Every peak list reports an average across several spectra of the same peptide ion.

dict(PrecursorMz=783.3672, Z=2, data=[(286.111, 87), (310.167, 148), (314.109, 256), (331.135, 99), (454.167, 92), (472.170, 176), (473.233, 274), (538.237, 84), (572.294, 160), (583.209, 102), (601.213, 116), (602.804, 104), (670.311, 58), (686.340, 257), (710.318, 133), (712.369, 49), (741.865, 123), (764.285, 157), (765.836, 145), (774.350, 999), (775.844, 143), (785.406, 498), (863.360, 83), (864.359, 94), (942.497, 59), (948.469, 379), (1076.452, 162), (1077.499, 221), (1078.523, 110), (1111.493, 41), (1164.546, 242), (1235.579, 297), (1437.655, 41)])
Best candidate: QW[Oxidation]ASEYVNVYYK
Certainty: very strong
Could also be: none found
Modified residues: oxidation on W2
Molecular formula: C74H100N16O22
Intensity explained: 77%
Ions assigned: 774.350 precursor-18^2, 785.406 y6, 948.469 y7, 1235.579 y10, 473.233 y3, 686.340 y5, 314.109 b2-17, 1164.546 y9, 1077.499 y8, 472.170 b4-17, 1076.452 b9-17, 572.294 y4, 764.285 b6-17, 310.167 y2, 710.318 y11-18^2, 601.213 b5-17, 331.135 b2, 1437.655 y11

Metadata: The origin of the sample is Zea mays. The technique used to fragment the peptides was CID.